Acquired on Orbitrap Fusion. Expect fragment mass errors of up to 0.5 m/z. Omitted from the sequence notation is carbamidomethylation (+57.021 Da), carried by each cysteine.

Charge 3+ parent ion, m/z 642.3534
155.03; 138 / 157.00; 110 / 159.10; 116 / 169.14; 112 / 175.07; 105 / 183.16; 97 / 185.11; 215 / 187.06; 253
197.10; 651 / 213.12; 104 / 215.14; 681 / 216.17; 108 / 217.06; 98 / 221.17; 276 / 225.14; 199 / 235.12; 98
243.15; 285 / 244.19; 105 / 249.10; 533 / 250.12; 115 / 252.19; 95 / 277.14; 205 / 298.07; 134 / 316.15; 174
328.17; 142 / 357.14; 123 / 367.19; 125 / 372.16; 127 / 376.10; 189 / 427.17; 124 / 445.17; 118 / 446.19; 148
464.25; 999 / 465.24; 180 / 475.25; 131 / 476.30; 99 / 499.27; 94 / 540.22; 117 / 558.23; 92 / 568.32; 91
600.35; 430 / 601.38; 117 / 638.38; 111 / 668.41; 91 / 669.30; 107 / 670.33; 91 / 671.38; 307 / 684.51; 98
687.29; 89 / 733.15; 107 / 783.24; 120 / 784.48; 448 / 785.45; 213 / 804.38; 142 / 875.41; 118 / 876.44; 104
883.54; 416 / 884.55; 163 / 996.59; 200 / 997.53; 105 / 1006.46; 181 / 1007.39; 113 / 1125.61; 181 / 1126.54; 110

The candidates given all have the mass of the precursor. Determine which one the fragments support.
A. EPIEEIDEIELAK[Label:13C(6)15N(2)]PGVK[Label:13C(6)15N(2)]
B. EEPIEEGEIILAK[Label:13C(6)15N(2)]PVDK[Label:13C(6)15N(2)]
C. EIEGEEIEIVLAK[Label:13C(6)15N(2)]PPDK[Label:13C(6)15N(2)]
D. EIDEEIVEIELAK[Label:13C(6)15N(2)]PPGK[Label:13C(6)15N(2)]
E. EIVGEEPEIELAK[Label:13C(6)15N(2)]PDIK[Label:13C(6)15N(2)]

The answer is EIEGEEIEIVLAK[Label:13C(6)15N(2)]PPDK[Label:13C(6)15N(2)], option C. Matched b and y ions stand at 1 for A, 5 for B, 15 for C, 3 for D and 7 for E.

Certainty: firm, 99%
Fragment matches: 155.03 (y1), 367.19 (y3), 464.25 (y4), 600.35 (y5), 671.38 (y6), 784.48 (y7), 883.54 (y8), 996.59 (y9), 499.27 (y9++), 1125.61 (y10), 684.51 (y12++), 243.15 (b2), 372.16 (b3), 558.23 (b5), 687.29 (b6), 446.19 (y4-H2O), 225.14 (b2-H2O), 540.22 (b5-H2O), 669.30 (b6-H2O), 215.14 (a2), 601.38 (y5 M+1), 785.45 (y7 M+1), 884.55 (y8 M+1), 997.53 (y9 M+1), 1126.54 (y10 M+1)